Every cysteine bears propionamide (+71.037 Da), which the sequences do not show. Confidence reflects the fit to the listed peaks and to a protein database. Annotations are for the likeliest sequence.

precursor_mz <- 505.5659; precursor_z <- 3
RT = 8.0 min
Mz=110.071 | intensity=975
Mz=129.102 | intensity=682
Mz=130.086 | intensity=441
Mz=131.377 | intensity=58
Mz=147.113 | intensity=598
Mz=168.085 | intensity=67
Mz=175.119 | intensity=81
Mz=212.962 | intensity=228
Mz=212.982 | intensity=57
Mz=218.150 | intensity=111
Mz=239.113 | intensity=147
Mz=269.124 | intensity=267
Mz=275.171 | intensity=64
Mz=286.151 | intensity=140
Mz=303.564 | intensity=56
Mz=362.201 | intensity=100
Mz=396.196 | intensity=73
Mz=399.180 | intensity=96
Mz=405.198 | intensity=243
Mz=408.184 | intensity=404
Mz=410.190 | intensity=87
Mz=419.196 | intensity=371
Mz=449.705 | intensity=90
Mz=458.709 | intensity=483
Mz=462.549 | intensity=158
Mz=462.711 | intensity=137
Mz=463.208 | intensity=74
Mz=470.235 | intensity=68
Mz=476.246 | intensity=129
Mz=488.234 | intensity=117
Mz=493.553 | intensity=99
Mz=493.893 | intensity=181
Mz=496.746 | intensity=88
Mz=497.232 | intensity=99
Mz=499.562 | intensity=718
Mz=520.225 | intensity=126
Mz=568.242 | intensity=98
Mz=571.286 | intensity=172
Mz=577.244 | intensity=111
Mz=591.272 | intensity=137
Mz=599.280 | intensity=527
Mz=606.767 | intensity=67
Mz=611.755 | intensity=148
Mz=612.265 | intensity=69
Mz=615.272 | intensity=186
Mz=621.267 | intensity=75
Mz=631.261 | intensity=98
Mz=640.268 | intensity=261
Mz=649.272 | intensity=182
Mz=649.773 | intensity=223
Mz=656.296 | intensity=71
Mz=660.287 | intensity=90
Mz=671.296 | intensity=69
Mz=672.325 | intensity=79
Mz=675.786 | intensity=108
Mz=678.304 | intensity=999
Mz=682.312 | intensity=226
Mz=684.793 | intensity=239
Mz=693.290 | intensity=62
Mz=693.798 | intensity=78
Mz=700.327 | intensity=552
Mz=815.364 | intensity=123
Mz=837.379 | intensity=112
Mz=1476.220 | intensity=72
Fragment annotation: 147.113 is y1 +K; 218.150 is y2 +A; 275.171 is y3 +G; 362.201 is y4 +S; 476.246 is y5 +N; 591.272 is y6 +D; 678.304 is y7 +S; 815.364 is y8 +H; 408.184 is y8²⁺; 458.709 is y9²⁺ +T; 615.272 is y12²⁺ +PSE; 462.549 is y13³⁺ +R; 286.151 is b2 +ER; 470.235 is b4 +PS; 599.280 is b5 +E; 700.327 is b6 +T; 837.379 is b7 +H; 419.196 is b7²⁺; 462.711 is b8²⁺ +S; 520.225 is b9²⁺ +D; 577.244 is b10²⁺ +N; 649.272 is b12²⁺ +SG; 684.793 is b13²⁺ +A; 129.102 is y1-H2O; 130.086 is y1-NH3; 399.180 is y8-H2O²⁺; 449.705 is y9-H2O²⁺; 269.124 is b2-NH3; 682.312 is b6-H2O; 410.190 is b7-H2O²⁺; 568.242 is b10-H2O²⁺; 611.755 is b11-H2O²⁺; 640.268 is b12-H2O²⁺; 675.786 is b13-H2O²⁺; 571.286 is a5; 499.562 is precursor-H2O³⁺; 239.113 is int. TH; 110.071 is immonium H; 649.773 is b12²⁺ iso1
Rank 1: ERPSETHSDNSGAK
Confidence in the match: high
Other candidates: n/a
Mods: none
Elemental formula: C59H95N21O26
Calculated monoisotopic mass: 1513.6757 Da
Matched intensity: 82%
Observed mass: 1513.676 Da
Stretches of unproven order: P3-S4

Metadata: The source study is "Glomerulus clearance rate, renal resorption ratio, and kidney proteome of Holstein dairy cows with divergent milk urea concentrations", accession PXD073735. Sample from Bos taurus. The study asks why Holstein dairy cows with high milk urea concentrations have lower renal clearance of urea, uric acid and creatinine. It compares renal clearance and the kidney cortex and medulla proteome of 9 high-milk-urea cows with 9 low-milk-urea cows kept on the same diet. Sample details: strain: German Holstein; material: kidney cortex and medulla; medium: total mixed ration, 15% crude protein. Proteins were cut into peptides with trypsin. MS instrument: Q Exactive HF.